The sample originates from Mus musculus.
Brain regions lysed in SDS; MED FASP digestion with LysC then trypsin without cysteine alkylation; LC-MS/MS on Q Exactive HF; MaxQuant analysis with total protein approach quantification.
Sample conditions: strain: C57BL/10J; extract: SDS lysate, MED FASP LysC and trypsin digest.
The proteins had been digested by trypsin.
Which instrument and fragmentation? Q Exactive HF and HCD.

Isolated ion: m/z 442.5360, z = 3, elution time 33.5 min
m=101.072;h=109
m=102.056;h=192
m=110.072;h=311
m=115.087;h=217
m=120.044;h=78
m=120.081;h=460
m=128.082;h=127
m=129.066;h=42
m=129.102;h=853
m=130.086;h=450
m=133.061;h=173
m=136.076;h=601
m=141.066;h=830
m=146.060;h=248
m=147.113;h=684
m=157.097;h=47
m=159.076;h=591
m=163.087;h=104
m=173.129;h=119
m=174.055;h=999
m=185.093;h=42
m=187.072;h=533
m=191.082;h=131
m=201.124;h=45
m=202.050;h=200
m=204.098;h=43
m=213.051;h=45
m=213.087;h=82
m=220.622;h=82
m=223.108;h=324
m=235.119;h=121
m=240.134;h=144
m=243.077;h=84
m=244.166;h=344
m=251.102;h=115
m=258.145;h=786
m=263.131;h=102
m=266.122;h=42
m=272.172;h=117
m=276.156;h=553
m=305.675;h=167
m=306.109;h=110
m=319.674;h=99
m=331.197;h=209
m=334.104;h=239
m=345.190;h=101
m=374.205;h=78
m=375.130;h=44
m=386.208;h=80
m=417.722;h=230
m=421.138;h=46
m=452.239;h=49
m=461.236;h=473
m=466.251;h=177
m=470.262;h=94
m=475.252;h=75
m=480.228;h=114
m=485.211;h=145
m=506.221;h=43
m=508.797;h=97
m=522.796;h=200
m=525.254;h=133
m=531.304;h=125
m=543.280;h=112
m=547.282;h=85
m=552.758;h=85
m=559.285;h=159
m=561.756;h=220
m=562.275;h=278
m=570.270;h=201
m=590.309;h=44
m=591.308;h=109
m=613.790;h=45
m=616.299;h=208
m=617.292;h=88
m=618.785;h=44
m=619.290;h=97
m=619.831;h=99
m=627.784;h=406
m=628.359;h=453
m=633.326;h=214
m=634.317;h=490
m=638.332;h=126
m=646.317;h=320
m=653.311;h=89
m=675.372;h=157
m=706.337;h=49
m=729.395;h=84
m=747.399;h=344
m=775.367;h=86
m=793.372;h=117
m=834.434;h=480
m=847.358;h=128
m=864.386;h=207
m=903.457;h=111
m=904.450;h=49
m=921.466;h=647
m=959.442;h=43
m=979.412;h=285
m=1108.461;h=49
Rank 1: ADW[+31.9898]SSLSRDEK
Estimated confidence: good
Modified residues: dioxidation on W3
Elemental formula: C54H84N16O23
Calculated monoisotopic mass: 1324.5895 Da
Error: -2.5 ppm
Share of listed intensity explained: 42%
Bond coverage: 9 of 10
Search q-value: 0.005
Source protein: Cytochrome c oxidase subunit 4 isoform 1, mitochondrial (Cox4i1, P19783)
Protein's organism: Mus musculus
Observed mass: 1324.586 Da
Ions assigned:
- 129.10: y1-H2O
- 258.15: y2-H2O
- 147.11: y1
- 921.47: y8
- 159.08: a2
- 276.16: y2
- 187.07: b2
- 634.32: y5
- 834.43: y7
- 461.24: y8 2+
- 130.09: y1-NH3
- 627.78: y10 2+
- 747.40: y6
- 417.72: y7 2+
- 561.76: y9-NH3 2+
- 616.30: y5-H2O
- 570.27: y9 2+
- 102.06: Imm-E
- 903.46: y8-H2O
- 617.29: y5-NH3
- 547.28: y4
- 729.40: y6-H2O
- 374.21: y6 2+
- 421.14: internal DW[+31.9898]S
- 618.79: y10-H2O 2+
- 506.22: internal W[+31.9898]SSL